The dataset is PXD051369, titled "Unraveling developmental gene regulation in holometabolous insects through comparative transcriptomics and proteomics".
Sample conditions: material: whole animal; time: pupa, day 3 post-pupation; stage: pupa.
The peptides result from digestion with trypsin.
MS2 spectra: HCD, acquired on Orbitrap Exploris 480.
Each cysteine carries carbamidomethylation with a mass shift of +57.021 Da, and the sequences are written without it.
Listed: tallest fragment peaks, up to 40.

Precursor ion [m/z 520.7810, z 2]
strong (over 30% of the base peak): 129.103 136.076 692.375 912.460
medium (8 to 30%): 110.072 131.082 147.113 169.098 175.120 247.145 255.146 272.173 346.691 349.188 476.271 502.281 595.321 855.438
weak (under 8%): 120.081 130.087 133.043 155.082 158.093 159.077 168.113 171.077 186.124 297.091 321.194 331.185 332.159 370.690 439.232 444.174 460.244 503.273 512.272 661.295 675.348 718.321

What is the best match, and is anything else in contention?
KGYPGVYTR
Posterior probability: 99%

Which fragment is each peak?
136.076: immonium Y, 155.082: int. PG, 158.093: y1-NH3, 168.113: b2-H2O, 169.098: b2-NH3, 175.120: y1, 186.124: b2, 321.194: a3, 332.159: b3-NH3, 346.691: y6 2+, 349.188: b3, 439.232: y3, 512.272: precursor-NH3 2+, 595.321: y5, 675.348: y6-NH3, 692.375: y6, 855.438: y7, 912.460: y8

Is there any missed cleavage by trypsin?
Number missed: 1, directly after K1.